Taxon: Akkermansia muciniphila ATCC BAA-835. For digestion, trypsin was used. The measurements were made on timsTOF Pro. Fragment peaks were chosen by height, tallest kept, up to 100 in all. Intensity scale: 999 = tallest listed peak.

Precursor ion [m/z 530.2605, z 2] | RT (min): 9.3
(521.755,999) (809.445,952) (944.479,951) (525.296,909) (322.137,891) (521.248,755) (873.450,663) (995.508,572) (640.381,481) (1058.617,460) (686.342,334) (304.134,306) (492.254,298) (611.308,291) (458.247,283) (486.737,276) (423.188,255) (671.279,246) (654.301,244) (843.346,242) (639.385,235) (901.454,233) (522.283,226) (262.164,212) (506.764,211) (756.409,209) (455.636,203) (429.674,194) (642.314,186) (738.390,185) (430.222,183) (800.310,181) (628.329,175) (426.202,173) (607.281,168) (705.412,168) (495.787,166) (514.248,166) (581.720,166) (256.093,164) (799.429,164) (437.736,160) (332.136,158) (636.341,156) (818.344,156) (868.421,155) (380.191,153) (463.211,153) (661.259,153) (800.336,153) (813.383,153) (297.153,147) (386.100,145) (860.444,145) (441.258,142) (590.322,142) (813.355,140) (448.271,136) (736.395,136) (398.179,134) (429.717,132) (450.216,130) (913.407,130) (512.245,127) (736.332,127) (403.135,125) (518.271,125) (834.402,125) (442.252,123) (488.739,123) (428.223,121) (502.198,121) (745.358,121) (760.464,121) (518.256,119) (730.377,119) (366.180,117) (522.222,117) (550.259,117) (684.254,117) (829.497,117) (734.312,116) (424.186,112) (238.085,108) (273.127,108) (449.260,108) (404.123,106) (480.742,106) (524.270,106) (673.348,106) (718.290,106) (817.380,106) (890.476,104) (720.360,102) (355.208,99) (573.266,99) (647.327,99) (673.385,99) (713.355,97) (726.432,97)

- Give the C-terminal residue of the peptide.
  It is lysine (K).

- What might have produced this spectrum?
  DASM[Oxidation]LHELK (firm)

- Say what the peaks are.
  b3-H2O (256.093) | LHE internal (380.191) | b4-H2O (403.135) | y7-H2O++ (428.223) | p-H2O++ (521.248) | p-NH3++ (521.755) | b6-CH4SO (607.281) | y5 (639.385) | b6 (671.279) | b7 (800.336) | y7 (873.450) | b8 (913.407) | y8 (944.479)

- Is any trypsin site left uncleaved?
  Missed cleavages: none.